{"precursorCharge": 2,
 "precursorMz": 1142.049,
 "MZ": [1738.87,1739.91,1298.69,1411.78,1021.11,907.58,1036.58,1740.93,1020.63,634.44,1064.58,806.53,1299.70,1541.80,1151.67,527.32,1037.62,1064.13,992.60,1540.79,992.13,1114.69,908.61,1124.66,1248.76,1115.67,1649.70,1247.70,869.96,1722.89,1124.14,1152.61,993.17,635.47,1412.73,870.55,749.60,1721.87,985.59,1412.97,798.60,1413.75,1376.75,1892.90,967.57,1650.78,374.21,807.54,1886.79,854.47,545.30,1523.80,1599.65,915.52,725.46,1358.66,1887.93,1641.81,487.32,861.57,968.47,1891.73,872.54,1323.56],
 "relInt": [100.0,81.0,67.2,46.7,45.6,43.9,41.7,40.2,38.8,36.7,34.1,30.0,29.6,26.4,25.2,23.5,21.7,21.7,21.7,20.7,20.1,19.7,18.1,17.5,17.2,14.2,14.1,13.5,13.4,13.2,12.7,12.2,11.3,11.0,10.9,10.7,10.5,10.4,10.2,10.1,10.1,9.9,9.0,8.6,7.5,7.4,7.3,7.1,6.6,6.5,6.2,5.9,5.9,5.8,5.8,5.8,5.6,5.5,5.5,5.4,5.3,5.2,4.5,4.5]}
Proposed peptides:
#1 VGSGPFPTELFDETGDFLAQR, probability 99%
Mods: none
Molecular formula: C103H151N25O34
Explained intensity: 74%
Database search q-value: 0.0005
Source protein: Adenylosuccinate synthetase (purA, A0A1E7YJI7)
Taxon: Acidithiobacillus caldus
Neutral mass: 2282.083 Da
Residues the ladder does not order: V1-G2, P5-F6, A19-R21
Fragment ions:
374.21	y3
487.32	y4
634.44	y5
749.60	y6
806.53	y7
907.58	y8
1036.58	y9
1151.67	y10
1298.69	y11
1411.78	y12
1540.79	y13
1641.81	y14
1738.87	y15
869.96	y15(2+)
992.13	y17(2+)
1020.63	y18(2+)
1064.13	y19(2+)
545.30	b6
872.54	b9
985.59	b10
1247.70	b12
1376.75	b13
1649.70	b16
1523.80	y13-NH3
1721.87	y15-NH3
527.32	b6-H2O
725.46	b8-H2O
854.47	b9-H2O
967.57	b10-H2O
1114.69	b11-H2O
1358.66	b13-H2O
635.47	y5 iso1
807.54	y7 iso1
908.61	y8 iso1
968.47	b10-H2O iso1
1037.62	y9 iso1
1115.67	b11-H2O iso1
1152.61	y10 iso1
1299.70	y11 iso1
1412.73	y12 iso1
1650.78	b16 iso1
1722.89	y15-NH3 iso1
1739.91	y15 iso1

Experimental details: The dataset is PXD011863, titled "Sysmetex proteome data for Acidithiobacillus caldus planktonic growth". Taxonomy: Acidithiobacillus caldus. Conditions of this sample: material: planktonic cells. Proteolysis: trypsin. Data acquired on LTQ Orbitrap Elite. Expect fragment mass errors of up to 0.5 m/z.